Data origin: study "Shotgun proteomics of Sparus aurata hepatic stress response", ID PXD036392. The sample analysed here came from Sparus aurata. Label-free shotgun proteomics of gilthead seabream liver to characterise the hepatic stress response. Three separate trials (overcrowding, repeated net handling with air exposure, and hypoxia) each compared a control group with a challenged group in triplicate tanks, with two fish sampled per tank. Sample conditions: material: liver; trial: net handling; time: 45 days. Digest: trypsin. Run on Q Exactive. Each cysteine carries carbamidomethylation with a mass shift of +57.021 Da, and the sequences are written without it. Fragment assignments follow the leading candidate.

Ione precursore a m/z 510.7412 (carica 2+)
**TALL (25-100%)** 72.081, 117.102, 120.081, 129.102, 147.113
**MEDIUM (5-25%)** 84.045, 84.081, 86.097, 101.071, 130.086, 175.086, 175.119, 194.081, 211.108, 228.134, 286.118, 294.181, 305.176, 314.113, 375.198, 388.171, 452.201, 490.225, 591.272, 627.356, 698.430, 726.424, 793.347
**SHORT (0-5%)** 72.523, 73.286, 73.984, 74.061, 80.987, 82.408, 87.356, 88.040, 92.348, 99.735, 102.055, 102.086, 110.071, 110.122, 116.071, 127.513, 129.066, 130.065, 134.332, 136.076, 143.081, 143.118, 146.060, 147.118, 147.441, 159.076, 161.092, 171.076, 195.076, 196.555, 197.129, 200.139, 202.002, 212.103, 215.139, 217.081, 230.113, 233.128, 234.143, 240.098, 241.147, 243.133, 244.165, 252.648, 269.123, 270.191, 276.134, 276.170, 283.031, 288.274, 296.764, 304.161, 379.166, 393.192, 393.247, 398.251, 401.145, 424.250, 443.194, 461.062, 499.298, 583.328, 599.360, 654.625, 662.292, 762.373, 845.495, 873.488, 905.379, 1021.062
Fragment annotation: no ion series assigned
Top candidate: unassigned
Neutral mass: 1019.468 Da